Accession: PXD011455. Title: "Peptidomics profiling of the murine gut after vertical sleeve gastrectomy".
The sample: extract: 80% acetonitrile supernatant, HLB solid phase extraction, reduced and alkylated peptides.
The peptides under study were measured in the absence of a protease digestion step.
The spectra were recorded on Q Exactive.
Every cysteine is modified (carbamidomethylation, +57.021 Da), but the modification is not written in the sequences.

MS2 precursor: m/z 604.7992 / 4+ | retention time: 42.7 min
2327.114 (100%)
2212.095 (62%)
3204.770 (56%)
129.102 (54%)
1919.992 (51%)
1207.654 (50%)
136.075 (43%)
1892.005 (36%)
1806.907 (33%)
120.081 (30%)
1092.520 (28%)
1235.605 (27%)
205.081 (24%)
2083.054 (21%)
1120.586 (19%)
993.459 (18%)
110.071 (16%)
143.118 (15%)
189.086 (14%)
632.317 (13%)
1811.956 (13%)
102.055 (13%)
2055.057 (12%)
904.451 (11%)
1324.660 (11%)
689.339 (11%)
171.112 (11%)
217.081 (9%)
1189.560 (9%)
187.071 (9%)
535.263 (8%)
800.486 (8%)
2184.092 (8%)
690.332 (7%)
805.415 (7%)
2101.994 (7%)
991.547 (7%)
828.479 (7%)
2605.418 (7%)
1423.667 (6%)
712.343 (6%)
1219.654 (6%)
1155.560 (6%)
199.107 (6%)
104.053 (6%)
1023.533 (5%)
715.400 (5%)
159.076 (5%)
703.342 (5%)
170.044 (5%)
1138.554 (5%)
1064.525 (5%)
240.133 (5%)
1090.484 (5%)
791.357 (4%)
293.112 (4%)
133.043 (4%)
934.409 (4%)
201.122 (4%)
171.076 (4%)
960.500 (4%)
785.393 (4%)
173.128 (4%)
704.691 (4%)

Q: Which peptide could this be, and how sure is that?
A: SEKEKFEDVPPHIRNIYEDA
Conf.: 99%
Next best: n/a

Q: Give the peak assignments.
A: 102.06 -> imm E | 110.07 -> imm H | 120.08 -> imm F | 136.08 -> imm Y | 187.07 -> y2-H2O | 189.09 -> a2 | 205.08 -> y2 | 217.08 -> b2 | 293.11 -> internal-YE | 703.34 -> b12-H2O^2 | 712.34 -> b12^2 | 715.40 -> internal-PPHIRN | 960.50 -> b16^2 | 1064.53 -> a9 | 1092.52 -> b9 | 1155.56 -> b19-NH3^2 | 1189.56 -> b10 | 1324.66 -> y11 | 1806.91 -> b15 | 1892.01 -> a16 | 1919.99 -> b16 | 2055.06 -> a17 | 2083.05 -> b17 | 2184.09 -> a18 | 2212.10 -> b18 | 2327.11 -> b19

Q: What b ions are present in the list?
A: b2, b9, b10, b12, b15, b16, b17, b18 and b19.

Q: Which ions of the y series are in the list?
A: y2 and y11.